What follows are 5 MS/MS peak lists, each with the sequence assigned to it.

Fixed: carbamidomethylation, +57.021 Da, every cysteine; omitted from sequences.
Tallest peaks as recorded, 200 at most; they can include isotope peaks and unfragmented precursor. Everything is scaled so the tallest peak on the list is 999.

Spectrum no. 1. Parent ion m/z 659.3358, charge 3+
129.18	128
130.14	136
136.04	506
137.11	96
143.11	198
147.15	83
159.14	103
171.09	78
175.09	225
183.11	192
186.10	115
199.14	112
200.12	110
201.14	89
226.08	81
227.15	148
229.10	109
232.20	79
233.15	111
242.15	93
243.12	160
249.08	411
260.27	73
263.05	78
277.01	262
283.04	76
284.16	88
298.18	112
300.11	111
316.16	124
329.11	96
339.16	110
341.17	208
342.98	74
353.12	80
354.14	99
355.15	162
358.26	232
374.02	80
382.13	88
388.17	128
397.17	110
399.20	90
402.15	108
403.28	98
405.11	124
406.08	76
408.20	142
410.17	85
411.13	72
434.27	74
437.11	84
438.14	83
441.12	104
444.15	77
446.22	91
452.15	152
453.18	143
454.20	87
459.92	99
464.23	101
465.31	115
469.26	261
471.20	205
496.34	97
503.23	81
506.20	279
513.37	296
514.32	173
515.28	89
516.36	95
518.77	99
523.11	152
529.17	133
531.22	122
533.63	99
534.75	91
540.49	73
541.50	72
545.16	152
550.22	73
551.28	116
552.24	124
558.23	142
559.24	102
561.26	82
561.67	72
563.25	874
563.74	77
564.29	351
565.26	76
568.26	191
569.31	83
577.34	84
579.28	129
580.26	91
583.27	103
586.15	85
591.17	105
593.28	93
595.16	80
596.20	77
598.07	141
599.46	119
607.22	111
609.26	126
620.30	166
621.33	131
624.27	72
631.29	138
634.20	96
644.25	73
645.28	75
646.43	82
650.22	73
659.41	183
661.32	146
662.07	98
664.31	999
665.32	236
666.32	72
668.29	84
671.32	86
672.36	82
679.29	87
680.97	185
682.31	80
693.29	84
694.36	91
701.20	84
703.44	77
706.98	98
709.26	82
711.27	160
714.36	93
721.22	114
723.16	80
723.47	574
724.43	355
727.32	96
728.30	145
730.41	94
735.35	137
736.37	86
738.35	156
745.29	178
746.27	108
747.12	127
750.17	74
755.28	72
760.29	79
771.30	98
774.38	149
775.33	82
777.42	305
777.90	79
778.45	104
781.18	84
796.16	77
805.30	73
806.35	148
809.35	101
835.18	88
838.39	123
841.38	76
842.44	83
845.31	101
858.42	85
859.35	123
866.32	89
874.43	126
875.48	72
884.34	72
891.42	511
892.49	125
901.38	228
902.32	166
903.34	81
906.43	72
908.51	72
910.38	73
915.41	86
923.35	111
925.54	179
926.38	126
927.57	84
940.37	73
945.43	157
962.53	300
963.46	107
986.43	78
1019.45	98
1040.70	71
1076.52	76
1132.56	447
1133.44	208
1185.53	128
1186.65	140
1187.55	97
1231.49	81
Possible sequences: {"FEPENQVGLANLTGTVMR": "99%"}
Mods: none
Chemical formula: C85H138N24O28S
Error: +1.1 ppm
Intensity explained: 24%
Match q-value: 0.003
Annotation: y(1) at 175.09 | y(3) at 405.11 | y(4) at 506.20 | y(5) at 563.25 | y(6) at 664.31 | y(7) at 777.42 | y(8) at 891.42 | y(9) at 962.53 | y(11) at 1132.56 | b(2) at 277.01 | b(3) at 374.02 | b(4) at 503.23 | b(6) at 745.29 | y(3)-NH3 at 388.17 | y(8)-NH3 at 874.43 | b(8)-NH3 at 884.34 | a(2) at 249.08 | b(8) or b(17)^2+ at 901.38 | y(6) 13C at 665.32 | b(6) 13C at 746.27 | y(8)-NH3 13C at 875.48 | y(8) 13C at 892.49 | y(9) 13C at 963.46 | y(11) 13C at 1133.44

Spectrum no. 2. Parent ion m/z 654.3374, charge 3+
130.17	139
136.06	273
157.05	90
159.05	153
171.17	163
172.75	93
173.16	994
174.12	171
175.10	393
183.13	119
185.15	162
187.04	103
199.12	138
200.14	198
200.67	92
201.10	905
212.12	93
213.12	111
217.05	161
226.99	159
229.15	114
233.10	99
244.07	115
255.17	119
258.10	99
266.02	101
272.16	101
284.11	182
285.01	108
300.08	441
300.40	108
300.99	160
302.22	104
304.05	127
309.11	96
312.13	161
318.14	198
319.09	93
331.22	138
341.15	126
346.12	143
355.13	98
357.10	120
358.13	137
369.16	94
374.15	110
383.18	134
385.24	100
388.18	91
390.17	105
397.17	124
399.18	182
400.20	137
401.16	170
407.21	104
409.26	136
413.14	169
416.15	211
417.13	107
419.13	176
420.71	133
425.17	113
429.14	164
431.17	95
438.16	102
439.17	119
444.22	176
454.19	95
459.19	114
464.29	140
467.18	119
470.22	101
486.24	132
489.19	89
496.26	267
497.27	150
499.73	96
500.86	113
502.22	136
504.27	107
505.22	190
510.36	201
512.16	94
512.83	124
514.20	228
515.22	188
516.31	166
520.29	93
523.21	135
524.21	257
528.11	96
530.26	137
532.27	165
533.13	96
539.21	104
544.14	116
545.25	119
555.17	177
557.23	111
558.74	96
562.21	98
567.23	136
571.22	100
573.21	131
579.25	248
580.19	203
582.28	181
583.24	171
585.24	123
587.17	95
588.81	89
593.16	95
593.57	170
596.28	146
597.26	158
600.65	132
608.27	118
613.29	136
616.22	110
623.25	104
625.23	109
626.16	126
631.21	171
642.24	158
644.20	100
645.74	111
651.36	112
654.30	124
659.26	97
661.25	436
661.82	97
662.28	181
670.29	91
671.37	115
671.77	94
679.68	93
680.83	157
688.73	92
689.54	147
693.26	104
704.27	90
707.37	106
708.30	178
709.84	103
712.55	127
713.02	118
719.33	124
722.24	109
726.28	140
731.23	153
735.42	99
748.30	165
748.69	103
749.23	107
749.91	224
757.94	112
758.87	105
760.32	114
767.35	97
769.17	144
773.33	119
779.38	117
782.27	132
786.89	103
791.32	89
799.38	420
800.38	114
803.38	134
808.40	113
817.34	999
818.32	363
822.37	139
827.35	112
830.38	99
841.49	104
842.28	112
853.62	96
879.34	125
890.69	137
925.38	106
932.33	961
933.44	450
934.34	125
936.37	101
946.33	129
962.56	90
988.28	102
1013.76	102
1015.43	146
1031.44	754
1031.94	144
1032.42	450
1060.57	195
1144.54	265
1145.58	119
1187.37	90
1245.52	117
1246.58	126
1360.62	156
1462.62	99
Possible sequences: {"SLVVTTDTLVDGVHFSDR": "99%"}
Mods: none
Chemical formula: C85H137N23O30
Error: +0.1 ppm
Intensity explained: 26%
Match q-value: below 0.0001
Annotation: y(1) at 175.10 | y(4) at 524.21 | y(5) at 661.25 | y(6) at 760.32 | y(8) at 932.33 | y(9) at 1031.44 | y(11) at 1245.52 | y(11)^2+ at 623.25 | y(12) at 1360.62 | y(12)^2+ at 680.83 | b(2) at 201.10 | b(3) at 300.08 | b(4) at 399.18 | b(14)^2+ at 719.33 | y(1)-H2O at 157.05 | a(2) at 173.16 | b(8)-H2O or y(7)-H2O at 799.38 | y(7) or b(8) at 817.34 | y(10) or b(11) at 1144.54 | y(8) 13C at 933.44

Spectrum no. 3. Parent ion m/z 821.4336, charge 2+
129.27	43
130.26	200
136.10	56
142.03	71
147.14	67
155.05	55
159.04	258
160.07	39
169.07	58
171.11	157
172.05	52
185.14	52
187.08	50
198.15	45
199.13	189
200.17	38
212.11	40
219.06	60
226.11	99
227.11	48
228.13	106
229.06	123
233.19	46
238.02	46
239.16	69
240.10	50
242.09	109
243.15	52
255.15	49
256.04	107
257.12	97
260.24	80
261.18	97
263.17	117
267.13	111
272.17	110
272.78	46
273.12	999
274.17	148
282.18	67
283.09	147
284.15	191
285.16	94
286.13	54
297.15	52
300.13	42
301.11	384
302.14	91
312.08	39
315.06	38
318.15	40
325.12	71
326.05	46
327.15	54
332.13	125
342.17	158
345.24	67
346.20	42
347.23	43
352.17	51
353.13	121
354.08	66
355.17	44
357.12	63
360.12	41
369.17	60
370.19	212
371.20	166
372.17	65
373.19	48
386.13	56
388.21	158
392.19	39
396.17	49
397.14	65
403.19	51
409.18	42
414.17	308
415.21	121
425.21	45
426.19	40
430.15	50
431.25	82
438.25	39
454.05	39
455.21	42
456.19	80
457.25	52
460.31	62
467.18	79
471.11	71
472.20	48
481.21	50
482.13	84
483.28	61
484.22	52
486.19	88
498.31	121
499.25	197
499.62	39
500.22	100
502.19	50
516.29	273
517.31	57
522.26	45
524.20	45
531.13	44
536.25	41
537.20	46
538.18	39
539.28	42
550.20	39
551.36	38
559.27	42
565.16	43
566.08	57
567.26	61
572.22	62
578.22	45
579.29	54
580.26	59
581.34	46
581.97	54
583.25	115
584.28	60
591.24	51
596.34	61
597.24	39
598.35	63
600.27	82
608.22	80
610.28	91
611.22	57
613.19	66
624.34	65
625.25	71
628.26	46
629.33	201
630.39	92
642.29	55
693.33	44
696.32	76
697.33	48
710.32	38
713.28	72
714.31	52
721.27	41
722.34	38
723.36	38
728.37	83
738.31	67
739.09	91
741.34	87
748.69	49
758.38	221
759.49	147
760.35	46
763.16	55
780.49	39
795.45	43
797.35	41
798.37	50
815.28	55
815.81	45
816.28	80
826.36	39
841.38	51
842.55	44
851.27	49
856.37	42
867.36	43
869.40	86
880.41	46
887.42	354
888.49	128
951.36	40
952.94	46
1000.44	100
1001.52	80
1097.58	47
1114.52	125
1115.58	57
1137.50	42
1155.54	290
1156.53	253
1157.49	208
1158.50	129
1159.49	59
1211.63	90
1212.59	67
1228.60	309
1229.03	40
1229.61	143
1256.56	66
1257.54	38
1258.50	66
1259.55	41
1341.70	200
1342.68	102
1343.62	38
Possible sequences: {"NWINNLEEIQQLK": "99%"}
Mods: none
Chemical formula: C73H116N20O23
Error: +0.3 ppm
Intensity explained: 38%
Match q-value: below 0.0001
Annotation: y(1) at 147.14 | y(2) at 260.24 | y(3) at 388.21 | y(4) at 516.29 | y(5) at 629.33 | y(6) at 758.38 | y(7) at 887.42 | y(8) at 1000.44 | y(9) at 1114.52 | y(10) at 1228.60 | y(11) at 1341.70 | b(2) at 301.11 | b(3) at 414.17 | b(5) at 642.29 | y(2)-H2O at 242.09 | y(3)-H2O at 370.19 | y(4)-H2O at 498.31 | y(4)-NH3 at 499.25 | y(6)-NH3 at 741.34 | y(7)-H2O at 869.40 | y(9)-NH3 at 1097.58 | y(10)-NH3 at 1211.63 | b(2)-H2O at 283.09 | b(2)-NH3 at 284.15 | b(3)-H2O at 396.17 | b(3)-NH3 at 397.14 | b(5)-H2O at 624.34 | b(5)-NH3 at 625.25 | b(6)-NH3 at 738.31 | b(7)-NH3 at 867.36 | a(2) at 273.12 | a(3) at 386.13 | imm(W) at 159.04 | b(3) 13C at 415.21 | y(4) 13C at 517.31 | y(5) 13C at 630.39 | y(7) 13C at 888.49 | y(8) 13C at 1001.52 | y(9) 13C at 1115.58 | y(10)-NH3 13C at 1212.59 | y(11) 13C at 1342.68

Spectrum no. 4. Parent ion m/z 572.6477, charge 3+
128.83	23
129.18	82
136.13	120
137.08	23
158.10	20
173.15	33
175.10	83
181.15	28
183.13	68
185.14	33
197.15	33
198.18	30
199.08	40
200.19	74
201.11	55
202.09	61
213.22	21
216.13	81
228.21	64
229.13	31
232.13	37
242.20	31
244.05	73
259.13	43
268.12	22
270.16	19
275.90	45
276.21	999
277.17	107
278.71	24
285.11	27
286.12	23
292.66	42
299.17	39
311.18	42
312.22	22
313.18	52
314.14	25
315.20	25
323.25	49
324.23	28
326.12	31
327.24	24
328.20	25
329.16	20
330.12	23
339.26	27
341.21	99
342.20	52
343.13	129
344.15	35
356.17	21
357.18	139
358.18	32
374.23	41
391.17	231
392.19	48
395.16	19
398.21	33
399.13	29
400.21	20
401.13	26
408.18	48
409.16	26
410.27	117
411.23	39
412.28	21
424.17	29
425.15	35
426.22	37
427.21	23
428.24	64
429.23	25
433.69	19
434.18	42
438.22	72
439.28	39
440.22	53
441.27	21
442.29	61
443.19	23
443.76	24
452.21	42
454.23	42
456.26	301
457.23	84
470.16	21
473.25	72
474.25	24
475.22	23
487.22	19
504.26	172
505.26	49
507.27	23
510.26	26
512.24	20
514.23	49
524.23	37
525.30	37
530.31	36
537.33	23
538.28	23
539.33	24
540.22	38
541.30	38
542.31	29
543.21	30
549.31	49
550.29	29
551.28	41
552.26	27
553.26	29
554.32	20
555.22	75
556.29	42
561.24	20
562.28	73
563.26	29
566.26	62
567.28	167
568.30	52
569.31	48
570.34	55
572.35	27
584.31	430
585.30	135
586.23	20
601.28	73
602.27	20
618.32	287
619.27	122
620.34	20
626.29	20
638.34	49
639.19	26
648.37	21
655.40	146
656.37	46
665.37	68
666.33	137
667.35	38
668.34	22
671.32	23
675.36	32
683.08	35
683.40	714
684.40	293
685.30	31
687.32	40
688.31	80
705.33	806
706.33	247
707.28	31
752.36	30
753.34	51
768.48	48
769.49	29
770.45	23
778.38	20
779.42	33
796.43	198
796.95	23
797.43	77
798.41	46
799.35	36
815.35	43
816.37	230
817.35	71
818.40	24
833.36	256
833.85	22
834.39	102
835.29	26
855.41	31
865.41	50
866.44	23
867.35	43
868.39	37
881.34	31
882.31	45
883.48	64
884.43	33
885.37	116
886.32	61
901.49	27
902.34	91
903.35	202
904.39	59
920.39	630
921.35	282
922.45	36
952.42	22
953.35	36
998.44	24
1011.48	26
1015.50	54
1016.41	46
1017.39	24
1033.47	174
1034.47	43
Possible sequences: {"KVIDQVLSQSNIDTR": "99%"}
Mods: none
Chemical formula: C72H126N22O26
Error: -0.1 ppm
Intensity explained: 54%
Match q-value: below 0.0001
Annotation: y(1) at 175.10 | y(2) at 276.21 | y(3) at 391.17 | y(4) at 504.26 | y(5) at 618.32 | y(6) at 705.33 | y(7) at 833.36 | y(8) at 920.39 | y(9) at 1033.47 | b(2) at 228.21 | b(3) at 341.21 | b(4) at 456.26 | b(5) at 584.31 | b(6) at 683.40 | b(7) at 796.43 | b(8) at 883.48 | y(7)-NH3 at 816.37 | y(8)-NH3 at 903.35 | b(6)-NH3 at 666.33 | a(6) at 655.40 | y(12)^2+ or y(6)-NH3 at 688.31 | y(3) 13C at 392.19 | b(4) 13C at 457.23 | y(4) 13C at 505.26 | b(5) 13C at 585.30 | y(5) 13C at 619.27 | b(6)-NH3 13C at 667.35 | b(6) 13C at 684.40 | y(6) 13C at 706.33 | y(7)-NH3 13C at 817.35 | b(8) 13C at 884.43 | y(8)-NH3 13C at 904.39 | y(8) 13C at 921.35 | y(9) 13C at 1034.47

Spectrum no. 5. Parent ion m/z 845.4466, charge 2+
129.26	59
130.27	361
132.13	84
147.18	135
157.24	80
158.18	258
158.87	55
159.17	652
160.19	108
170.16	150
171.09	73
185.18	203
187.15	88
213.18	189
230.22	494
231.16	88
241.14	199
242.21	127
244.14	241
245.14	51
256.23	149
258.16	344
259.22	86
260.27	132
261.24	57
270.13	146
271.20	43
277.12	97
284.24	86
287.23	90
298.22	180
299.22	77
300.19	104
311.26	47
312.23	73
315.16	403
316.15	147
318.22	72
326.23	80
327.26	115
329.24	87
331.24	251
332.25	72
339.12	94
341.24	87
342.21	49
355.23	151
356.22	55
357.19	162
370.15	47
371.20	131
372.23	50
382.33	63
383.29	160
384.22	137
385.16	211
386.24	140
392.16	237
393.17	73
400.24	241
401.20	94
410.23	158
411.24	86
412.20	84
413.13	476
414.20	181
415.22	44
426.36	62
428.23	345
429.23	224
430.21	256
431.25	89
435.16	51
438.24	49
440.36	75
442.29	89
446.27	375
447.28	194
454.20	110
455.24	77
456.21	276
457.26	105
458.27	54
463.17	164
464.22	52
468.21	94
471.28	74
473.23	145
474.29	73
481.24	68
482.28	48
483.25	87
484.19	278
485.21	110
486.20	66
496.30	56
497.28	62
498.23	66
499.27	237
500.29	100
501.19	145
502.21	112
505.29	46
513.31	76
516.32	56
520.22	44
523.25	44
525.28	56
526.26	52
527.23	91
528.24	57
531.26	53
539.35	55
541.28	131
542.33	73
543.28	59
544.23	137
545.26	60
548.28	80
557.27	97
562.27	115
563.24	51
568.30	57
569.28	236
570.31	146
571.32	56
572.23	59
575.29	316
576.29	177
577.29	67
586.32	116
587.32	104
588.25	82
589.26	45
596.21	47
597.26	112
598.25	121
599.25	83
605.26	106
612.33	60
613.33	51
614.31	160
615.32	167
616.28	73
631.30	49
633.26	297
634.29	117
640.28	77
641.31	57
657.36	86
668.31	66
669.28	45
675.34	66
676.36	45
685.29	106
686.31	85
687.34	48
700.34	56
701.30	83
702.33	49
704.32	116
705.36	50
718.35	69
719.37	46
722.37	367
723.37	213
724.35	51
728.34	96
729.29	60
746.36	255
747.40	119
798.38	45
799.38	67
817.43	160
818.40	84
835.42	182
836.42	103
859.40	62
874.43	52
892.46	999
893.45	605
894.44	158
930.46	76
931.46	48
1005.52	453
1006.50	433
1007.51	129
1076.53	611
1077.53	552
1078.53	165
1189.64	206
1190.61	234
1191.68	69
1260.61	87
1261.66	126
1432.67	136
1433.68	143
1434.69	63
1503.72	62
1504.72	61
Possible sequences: {"WAGDALAIGLFEDAIK": "99%"}
Mods: none
Chemical formula: C79H120N18O23
Error: +0.8 ppm
Intensity explained: 32%
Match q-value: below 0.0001
Annotation: y(1) at 147.18 | y(2) at 260.27 | y(3) at 331.24 | y(4) at 446.27 | y(5) at 575.29 | y(6) at 722.37 | y(7) at 835.42 | y(8) at 892.46 | y(9) at 1005.52 | y(10) at 1076.53 | y(11) at 1189.64 | y(12) at 1260.61 | y(14) at 1432.67 | y(15) at 1503.72 | b(2) at 258.16 | b(3) at 315.16 | b(4) at 430.21 | b(5) at 501.19 | b(6) at 614.31 | b(7) at 685.29 | b(8) at 798.38 | y(4)-H2O at 428.23 | y(5)-H2O at 557.27 | y(6)-H2O at 704.32 | y(7)-H2O at 817.43 | y(8)-H2O at 874.43 | b(5)-H2O at 483.25 | b(6)-H2O at 596.21 | a(2) at 230.22 | a(3) at 287.23 | a(5) at 473.23 | a(6) at 586.32 | a(7) at 657.36 | b(4) 13C at 431.25 | y(6) 13C at 723.37 | y(8) 13C at 893.45 | y(14) 13C at 1433.68 | y(15) 13C at 1504.72

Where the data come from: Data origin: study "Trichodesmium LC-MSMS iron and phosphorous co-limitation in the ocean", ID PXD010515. Organism of origin: Trichodesmium erythraeum IMS101. Recorded for this sample: strain: IMS101. Proteolysis was carried out with trypsin. Data acquired on Orbitrap Fusion. Fragment tolerance: 0.5 m/z.